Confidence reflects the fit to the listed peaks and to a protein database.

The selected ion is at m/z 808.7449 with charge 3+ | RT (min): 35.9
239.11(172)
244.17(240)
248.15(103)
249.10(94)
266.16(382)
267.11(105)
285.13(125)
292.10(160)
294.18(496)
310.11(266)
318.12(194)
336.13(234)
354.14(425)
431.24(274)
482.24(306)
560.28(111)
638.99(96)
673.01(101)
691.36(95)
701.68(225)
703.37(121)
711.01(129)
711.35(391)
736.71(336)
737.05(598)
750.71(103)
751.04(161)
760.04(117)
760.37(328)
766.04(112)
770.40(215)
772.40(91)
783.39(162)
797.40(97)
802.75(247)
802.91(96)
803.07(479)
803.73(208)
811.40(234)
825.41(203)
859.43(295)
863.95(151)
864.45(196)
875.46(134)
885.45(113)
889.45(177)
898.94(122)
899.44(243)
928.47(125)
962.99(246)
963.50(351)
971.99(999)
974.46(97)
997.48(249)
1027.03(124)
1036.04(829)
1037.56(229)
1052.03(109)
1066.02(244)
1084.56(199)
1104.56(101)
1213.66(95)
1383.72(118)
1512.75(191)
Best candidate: DTHKSEIAHRFKDLGEEHFK
Estimated probability: 0.99
Modifications: none | Calculated monoisotopic mass: 2423.1982 Da | Mass error: +6.0 ppm | Intensity explained: 65% | Bond coverage: 13 of 19 | Organism: Bos taurus | Measured neutral mass: 2423.213 Da
Ion assignments: y2 294.18 | y3 431.24 | y4 560.28 | y7 859.43 | y8 974.46 | y11^2+ 703.37 | y14^2+ 863.95 | y15^2+ 928.47 | y16^2+ 971.99 | y17^2+ 1036.04 | y18^2+ 1104.56 | y18^3+ 736.71 | y19^3+ 770.40 | b3 354.14 | b4 482.24 | b5^2+ 285.13 | b7 811.40 | b13^2+ 783.39 | b17^2+ 997.48 | b18^2+ 1066.02 | y9-H2O 1084.56 | y16-H2O^2+ 962.99 | y17-H2O^2+ 1027.03 | b3-H2O 336.13 | p-H2O^3+ 802.75 | p-NH3^3+ 803.07 | int TH 239.11 | int EH-H2O 249.10 | int HK 266.16 | int EH 267.11 | y18^3+ M+1 737.05 | y14^2+ M+1 864.45 | y16-H2O^2+ M+1 963.50

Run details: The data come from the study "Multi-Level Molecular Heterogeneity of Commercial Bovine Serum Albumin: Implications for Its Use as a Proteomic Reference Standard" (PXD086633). Source organism: Bos taurus. Sample details: material: commercial serum albumin preparation; commercial source: Sigma-Aldrich; extract: reduced, carbamidomethylated, trypsin digest. Digest: trypsin. Instrument: Q Exactive; fragmentation: HCD.